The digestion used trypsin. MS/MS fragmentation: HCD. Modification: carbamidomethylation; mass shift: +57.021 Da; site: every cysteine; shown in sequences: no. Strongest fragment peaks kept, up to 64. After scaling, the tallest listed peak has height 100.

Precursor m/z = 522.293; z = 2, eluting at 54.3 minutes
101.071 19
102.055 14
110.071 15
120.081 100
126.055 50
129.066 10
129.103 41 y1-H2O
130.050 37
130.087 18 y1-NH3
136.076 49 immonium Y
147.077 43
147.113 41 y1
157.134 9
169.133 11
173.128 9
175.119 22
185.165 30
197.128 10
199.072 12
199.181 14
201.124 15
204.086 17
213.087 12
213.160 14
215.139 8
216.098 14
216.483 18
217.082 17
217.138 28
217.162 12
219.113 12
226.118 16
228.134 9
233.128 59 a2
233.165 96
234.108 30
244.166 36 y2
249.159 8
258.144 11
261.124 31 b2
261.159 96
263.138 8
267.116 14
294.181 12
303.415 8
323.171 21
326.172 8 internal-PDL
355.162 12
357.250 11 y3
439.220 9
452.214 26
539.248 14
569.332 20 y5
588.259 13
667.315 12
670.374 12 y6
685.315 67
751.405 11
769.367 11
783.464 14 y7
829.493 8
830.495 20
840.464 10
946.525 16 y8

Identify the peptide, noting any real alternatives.
PYLTPDLPK
Match confidence: 99%
Close rivals: n/a

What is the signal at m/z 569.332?
mz=569.332; ion=y5; description=the last 5 residues (PDLPK), charge 1+

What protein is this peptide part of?
Ectonucleotide pyrophosphatase/phosphodiesterase family member 3 (ENPP3, O14638, Homo sapiens), residues 438 to 446 (other genes whose proteins hold it: 1).

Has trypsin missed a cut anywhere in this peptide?
No.

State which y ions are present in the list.
y1, y2, y3, y5, y6, y7 and y8.